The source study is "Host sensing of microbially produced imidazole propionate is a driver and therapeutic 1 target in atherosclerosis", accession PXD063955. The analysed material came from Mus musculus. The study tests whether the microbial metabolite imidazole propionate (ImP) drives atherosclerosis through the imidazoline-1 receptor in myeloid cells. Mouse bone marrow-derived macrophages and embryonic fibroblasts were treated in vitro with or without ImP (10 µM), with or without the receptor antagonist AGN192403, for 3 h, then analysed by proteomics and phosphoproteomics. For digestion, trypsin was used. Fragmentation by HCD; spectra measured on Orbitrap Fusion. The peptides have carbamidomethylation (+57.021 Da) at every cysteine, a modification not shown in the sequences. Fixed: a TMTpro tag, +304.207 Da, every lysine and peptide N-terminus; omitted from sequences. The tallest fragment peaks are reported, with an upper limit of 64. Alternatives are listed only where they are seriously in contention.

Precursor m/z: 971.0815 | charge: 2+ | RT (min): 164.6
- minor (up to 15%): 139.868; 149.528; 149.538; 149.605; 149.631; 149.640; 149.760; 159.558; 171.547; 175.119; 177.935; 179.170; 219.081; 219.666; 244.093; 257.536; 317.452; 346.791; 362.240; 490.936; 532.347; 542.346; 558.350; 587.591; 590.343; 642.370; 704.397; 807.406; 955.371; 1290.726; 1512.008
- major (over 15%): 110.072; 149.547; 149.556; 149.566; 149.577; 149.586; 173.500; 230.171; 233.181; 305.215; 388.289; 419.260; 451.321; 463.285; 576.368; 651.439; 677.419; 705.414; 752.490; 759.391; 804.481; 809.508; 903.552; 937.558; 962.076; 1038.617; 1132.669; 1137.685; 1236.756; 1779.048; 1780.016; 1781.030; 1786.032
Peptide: GTIQ[Deamidated]VVTQGTSLK, high
Modifications: deamidation on Q4 | Calculated mass: 1940.1439 Da | Explained intensity: 48% | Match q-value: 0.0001 | Measured neutral mass: 1940.148 Da
Interpreted peaks: 305.215 (intact tag), 362.240 (b1), 451.321 (y1), 463.285 (b2), 576.368 (b3), 651.439 (y3), 677.419 (a4), 705.414 (b4), 752.490 (y4), 804.481 (b5), 809.508 (y5), 903.552 (b6), 962.076 (parent-H2O++), 1038.617 (y7), 1132.669 (b8), 1137.685 (y8), 1236.756 (y9), 1290.726 (b10)